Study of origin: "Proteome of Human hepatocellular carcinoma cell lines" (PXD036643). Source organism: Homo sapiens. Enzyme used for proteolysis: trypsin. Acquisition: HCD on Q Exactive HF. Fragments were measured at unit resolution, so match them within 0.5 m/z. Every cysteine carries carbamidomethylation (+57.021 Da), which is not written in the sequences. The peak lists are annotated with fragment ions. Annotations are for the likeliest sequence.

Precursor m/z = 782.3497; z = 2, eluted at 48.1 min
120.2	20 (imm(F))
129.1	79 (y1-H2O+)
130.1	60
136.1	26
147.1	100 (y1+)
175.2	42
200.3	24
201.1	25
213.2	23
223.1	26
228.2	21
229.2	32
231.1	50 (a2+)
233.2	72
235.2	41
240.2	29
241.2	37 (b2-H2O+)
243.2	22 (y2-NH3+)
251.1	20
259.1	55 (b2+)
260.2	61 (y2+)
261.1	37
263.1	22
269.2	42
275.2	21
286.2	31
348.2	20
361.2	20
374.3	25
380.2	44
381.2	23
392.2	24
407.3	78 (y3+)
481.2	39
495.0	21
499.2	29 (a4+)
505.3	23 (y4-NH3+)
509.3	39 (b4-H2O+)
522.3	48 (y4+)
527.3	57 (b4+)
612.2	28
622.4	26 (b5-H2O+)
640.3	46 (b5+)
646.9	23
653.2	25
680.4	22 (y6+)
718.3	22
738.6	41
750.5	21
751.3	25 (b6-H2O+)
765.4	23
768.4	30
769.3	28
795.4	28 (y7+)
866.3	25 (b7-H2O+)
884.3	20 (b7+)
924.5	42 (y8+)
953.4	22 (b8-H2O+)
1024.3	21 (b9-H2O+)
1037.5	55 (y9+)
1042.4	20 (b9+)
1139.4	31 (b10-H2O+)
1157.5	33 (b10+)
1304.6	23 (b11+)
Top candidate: EEMHLEDSAN[+0.9840]FIK [firm]
PTMs: deamidation on N10
Elemental formula: C67H102N16O25S
Cleavages seen: 9 of 12
Precursor neutral mass: 1562.685 Da